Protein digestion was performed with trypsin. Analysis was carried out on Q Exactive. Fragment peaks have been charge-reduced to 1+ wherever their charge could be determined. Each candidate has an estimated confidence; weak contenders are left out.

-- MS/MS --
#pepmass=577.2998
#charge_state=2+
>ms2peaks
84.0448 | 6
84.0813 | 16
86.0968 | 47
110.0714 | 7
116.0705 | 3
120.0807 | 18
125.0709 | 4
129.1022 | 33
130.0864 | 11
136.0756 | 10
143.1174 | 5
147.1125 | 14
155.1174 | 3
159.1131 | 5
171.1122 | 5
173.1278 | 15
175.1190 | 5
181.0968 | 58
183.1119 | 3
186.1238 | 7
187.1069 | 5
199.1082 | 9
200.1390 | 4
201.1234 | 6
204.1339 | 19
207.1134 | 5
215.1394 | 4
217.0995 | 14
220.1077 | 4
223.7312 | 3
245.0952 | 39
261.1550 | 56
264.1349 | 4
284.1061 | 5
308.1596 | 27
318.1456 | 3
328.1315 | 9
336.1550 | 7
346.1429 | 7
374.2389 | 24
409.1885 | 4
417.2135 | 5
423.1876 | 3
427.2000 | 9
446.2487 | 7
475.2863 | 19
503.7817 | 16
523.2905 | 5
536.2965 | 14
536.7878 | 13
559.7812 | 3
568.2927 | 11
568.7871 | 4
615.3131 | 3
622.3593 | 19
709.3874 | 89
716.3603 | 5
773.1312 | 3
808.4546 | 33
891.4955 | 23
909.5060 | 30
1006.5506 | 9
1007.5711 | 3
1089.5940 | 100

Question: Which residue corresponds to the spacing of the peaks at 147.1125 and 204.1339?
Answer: A gap of 57.0214 fits glycine (G), residue mass 57.0215.

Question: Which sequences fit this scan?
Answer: M[Oxidation]PTVSFTIGGK (very strong)

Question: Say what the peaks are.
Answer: 84.0813 imm(K-NH3), 86.0968 imm(L/I), 120.0807 imm(F), 129.1022 y1-H2O, 130.0864 y1-NH3, 143.1174 internal IG-CO, 147.1125 y1, 171.1122 internal IG, 173.1278 internal TV-CO, 181.0968 b2-CH4SO, 183.1119 internal TV-H2O, 186.1238 y2-H2O, 187.1069 y2-NH3, 199.1082 internal PT, 201.1234 internal TV, 204.1339 y2, 215.1394 internal TI, 217.0995 a2, 245.0952 b2, 261.1550 y3, 318.1456 a3, 328.1315 b3-H2O, 336.1550 internal SFT, 346.1429 b3, 374.2389 y4, 427.2000 b4-H2O, 446.2487 y9-H2O++, 475.2863 y5, 503.7817 y10++, 568.2927 precursor-H2O++, 568.7871 precursor-NH3++, 615.3131 b6-CH4SO, 622.3593 y6, 709.3874 y7, 716.3603 b7-CH4SO, 808.4546 y8, 891.4955 y9-H2O, 909.5060 y9, 1006.5506 y10

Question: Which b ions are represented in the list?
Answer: b2 and b3.

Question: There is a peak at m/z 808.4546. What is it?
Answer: m/z: 808.4546 | Ion: y8 | Description: the last 8 residues (VSFTIGGK), charge 1+